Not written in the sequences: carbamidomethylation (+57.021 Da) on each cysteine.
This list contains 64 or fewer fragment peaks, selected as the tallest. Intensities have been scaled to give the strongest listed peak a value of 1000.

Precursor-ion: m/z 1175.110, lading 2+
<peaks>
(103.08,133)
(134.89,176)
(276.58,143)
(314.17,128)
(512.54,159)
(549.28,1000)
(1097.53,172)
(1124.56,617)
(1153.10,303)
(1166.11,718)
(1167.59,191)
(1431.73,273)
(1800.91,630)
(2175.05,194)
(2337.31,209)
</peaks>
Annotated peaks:
314.17 b_3
549.28 y_4
1166.11 precursor-H2O^2
1431.73 y_13
1800.91 b_17
Possible identities:
1. (+42.01)-LTGMAFRVPTANVSVVDLTCR | 35%
Measured neutral mass: 2348.205 Da

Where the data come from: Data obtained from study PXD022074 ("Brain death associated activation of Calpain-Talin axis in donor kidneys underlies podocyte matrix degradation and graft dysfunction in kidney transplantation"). The biological material was derived from Homo sapiens. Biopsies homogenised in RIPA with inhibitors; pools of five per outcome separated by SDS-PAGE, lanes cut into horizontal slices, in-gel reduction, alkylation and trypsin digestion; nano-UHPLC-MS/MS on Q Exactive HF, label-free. Sample conditions: run type: fraction series; material: kidney cortex biopsy, pooled; fraction: gel slice 16. The proteins had been digested by trypsin. The instrument in this experiment was Q Exactive HF.